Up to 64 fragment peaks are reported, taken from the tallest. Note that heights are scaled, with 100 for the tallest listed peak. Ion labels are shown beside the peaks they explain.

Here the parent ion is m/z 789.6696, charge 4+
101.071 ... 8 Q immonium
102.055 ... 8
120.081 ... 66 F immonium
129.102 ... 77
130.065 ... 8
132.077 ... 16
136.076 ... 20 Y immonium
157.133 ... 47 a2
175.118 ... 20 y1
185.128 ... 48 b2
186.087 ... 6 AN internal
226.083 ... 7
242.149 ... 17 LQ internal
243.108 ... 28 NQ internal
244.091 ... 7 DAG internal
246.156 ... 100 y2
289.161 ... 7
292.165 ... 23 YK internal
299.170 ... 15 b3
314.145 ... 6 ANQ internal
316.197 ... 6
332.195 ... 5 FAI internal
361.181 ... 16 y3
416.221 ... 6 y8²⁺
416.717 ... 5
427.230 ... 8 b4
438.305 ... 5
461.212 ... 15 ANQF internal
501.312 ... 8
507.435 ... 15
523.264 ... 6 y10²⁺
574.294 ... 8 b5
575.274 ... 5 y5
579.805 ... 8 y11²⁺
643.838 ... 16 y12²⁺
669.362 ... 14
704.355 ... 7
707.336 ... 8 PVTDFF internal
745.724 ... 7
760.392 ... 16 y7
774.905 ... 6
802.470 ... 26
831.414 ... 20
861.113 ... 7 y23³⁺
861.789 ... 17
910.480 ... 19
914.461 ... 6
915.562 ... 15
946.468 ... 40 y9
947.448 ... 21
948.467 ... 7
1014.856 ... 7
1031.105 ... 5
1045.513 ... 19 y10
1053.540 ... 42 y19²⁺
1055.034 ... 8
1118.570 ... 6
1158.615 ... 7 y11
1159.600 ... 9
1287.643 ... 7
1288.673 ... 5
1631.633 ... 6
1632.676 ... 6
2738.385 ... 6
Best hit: LANQFAIYKPVTDFFLQLVDAGKVDDAR via the M+1 peak
Certainty: probable
Modifications: none | Intensity explained: 62% | Protein's organism: Homo sapiens | Observed mass: 3154.649 Da (M+1 peak) | Order not fixed by the main ion series: L1-A2, A6-K9, P10-L16, G22-K23, V24-D25

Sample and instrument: The origin of the sample is Homo sapiens. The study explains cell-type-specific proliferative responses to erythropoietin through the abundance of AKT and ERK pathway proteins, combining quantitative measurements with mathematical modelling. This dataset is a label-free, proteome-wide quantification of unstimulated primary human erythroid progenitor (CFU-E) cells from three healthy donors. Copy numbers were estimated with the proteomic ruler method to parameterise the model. Sample details: strain: primary erythroid progenitor (CFU-E) cells; material: whole cell lysate; clinical group: healthy donor; treatment: unstimulated, growth factor deprived; method: label-free LC-MS/MS, Q Exactive. Digest: trypsin. Fragmented by HCD.